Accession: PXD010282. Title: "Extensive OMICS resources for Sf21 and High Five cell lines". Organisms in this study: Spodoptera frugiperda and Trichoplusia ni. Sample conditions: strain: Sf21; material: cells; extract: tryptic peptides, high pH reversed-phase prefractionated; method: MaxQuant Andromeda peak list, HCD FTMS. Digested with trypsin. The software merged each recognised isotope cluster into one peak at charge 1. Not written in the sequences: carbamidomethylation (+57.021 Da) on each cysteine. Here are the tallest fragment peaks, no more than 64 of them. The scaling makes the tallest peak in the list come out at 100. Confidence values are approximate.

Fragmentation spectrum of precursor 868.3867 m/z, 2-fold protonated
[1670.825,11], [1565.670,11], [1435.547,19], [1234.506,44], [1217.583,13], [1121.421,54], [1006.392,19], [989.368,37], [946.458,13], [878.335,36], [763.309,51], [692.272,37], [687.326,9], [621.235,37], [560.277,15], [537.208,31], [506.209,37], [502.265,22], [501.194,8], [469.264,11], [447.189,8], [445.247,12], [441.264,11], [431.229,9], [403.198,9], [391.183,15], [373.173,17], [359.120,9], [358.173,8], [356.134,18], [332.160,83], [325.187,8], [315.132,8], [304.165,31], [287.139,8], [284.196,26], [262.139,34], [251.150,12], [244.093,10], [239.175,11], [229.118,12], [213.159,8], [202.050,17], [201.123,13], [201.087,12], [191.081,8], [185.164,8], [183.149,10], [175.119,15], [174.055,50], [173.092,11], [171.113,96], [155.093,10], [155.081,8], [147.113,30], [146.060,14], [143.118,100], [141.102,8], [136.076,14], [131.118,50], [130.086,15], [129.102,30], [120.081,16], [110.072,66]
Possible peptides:
* AVLW[+31.9898]LDQDAADDEDK 0.90
Mods: dioxidation on W4
Chemical formula: C73H110N18O31
Calculated mass: 1734.7584 Da
Share of listed intensity explained: 66%
Cleavages seen: 13 of 14
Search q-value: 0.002
Protein: Replication protein A 32 kDa subunit (LOC118269374, A0A2H1WZS3)
Organism: Spodoptera frugiperda
Measured neutral mass: 1734.759 Da
Order taken from the database: A1-V2
Peak labels:
143.12,a2
171.11,b2
332.16,internal LW[+31.9898]
1121.42,y10
763.31,y7
1234.51,y11
621.24,y5
692.27,y6
506.21,y4
989.37,y9-NH3
878.34,y8
262.14,y2
304.17,internal LW[+31.9898]-CO
147.11,y1
129.10,y1-H2O
284.20,b3
502.27,b4
1006.39,y9
1435.55,y12-NH3
373.17,y3-H2O
130.09,y1-NH3
391.18,y3
201.12,internal LD-CO
229.12,internal LD
445.25,internal LW[+31.9898]L
1565.67,y13
244.09,internal DQ
359.12,internal DQD
431.23,internal VLW[+31.9898]
315.13,internal QDA
447.19,internal W[+31.9898]LD
185.16,internal VL-CO
213.16,internal VL